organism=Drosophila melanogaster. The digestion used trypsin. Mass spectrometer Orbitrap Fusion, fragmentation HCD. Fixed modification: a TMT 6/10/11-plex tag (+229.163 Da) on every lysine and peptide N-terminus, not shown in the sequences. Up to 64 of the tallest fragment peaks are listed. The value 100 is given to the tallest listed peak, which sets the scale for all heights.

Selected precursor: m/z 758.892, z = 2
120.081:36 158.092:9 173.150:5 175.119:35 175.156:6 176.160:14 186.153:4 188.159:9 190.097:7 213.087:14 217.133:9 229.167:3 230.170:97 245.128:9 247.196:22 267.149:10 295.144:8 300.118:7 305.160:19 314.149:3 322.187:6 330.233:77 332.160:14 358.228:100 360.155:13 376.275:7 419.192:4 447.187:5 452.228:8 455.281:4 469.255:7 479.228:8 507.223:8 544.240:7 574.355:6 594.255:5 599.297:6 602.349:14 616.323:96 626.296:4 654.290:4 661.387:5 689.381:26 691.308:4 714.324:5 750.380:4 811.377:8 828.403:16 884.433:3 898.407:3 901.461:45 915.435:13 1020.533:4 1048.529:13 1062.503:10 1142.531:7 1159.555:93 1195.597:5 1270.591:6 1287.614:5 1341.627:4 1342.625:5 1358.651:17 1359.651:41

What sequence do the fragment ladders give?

The precursor ion (m/z 758.892, charge 2+) has a neutral mass of 1515.769 Da.

y ladder, starting at 19.018 for water plus a proton, read from the C-terminus:
y1 175.119: +156.101 = R
y2 322.187: +147.068 = F
y3 469.255: +147.068 = F
y4 616.323: +147.068 = F
y6 828.403: +212.080 = a gap consistent with D + P
y7 915.435: +87.032 = S
y8 1062.503: +147.068 = F
y9 1159.555: +97.052 = P
From the last y ion to the intact peptide (MH+): 357.22 = Q with the terminal +229.16

b series read N-terminus first; origin at a proton (1.007):
b1 358.228: +357.221 = Q with the terminal +229.16
b2 455.281: +97.053 = P
b3 602.349: +147.068 = F
b4 689.381: +87.032 = S
b6 901.461: +212.080 = a gap consistent with D + P
b7 1048.529: +147.068 = F
b8 1195.597: +147.068 = F
Spacing between the final b ion and MH+ minus water: 303.17 = a gap consistent with F + R

Combined: QPFS[212.080]FFFR. These steps give only the mass of each gap.

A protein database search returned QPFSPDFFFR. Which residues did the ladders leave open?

212.080 = PD (calculated 212.080)
Its calculated mass is 1515.771 Da, and the precursor gives 1515.769.

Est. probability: 0.99
Ions assigned:
b(1): 358.228
cleaved tag: 230.170
y(4): 616.323
y(9): 1159.555
a(1): 330.233
b(6): 901.461
imm(F): 120.081
y(1): 175.119
b(4): 689.381
y(2)-NH3: 305.160
y(6): 828.403
b(3): 602.349
int. PFS: 332.160
int. PD: 213.087
int. PDF: 360.155
b(7): 1048.529
y(7): 915.435
int. FF-CO: 267.149
y(8): 1062.503
int. PF-CO: 217.133
int. PF: 245.128
y(1)-NH3: 158.092
int. FF: 295.144
y(6)-NH3: 811.377
int. PDFF: 507.223
y(3)-NH3: 452.228
int. PFSPD: 544.240
int. SPD: 300.118
y(9)-NH3: 1142.531
y(3): 469.255
y(2): 322.187
a(3): 574.355
y(4)-NH3: 599.297
a(4): 661.387
b(8): 1195.597
y(5)-NH3: 714.324
int. FSPD: 447.187
int. PFSPDF: 691.308
a(7): 1020.533
precursor-NH3^2: 750.380
int. PDFFF: 654.290
b(2): 455.281
b(6)-NH3: 884.433
y(7)-NH3: 898.407
int. PFS-H2O: 314.149